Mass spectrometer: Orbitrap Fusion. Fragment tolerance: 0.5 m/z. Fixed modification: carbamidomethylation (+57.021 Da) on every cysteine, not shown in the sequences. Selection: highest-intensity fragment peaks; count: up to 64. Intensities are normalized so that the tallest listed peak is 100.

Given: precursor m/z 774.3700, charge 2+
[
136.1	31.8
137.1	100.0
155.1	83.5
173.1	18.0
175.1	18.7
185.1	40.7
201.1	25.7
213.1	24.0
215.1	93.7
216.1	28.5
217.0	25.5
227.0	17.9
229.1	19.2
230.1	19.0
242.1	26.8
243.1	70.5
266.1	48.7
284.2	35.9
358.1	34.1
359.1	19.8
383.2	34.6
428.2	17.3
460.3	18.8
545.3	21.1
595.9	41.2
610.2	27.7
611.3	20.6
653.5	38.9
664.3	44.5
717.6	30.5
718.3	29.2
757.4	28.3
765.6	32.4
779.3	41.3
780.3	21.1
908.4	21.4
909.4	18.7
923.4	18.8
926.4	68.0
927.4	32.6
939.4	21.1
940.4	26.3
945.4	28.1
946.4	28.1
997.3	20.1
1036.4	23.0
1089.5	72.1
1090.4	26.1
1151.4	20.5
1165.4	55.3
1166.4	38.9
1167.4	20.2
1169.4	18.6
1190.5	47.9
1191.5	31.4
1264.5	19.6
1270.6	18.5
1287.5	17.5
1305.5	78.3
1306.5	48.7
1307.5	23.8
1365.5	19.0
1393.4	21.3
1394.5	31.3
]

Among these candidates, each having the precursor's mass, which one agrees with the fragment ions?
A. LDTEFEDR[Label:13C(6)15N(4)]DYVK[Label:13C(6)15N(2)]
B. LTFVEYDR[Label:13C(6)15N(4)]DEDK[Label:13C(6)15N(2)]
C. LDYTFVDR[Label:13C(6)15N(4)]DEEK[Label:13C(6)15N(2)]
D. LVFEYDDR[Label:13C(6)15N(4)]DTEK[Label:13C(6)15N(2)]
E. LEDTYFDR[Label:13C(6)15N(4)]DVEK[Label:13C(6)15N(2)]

Answer: E
b and y ions matched: 7 for A, 4 for B, 7 for C, 6 for D and 18 for E.

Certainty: 99%
Marked peaks: imm Y = 136.1, y1-H2O = 137.1, y1 = 155.1, a2 = 215.1, b2 = 243.1, y2-H2O = 266.1, y2 = 284.2, b3 = 358.1, y3 = 383.2, y8(2+) = 545.3, y9(2+) = 595.9, y10(2+) = 653.5, y5 = 664.3, p-H2O(2+) = 765.6, y6 = 779.3, y6 iso1 = 780.3, y7-H2O = 908.4, y7 = 926.4, y7 iso1 = 927.4, y8 = 1089.5, y8 iso1 = 1090.4, b9 = 1165.4, b9 iso1 = 1166.4, y9 = 1190.5, y9 iso1 = 1191.5, b10 = 1264.5, y10-H2O = 1287.5, y10 = 1305.5, y10 iso1 = 1306.5, b11 = 1393.4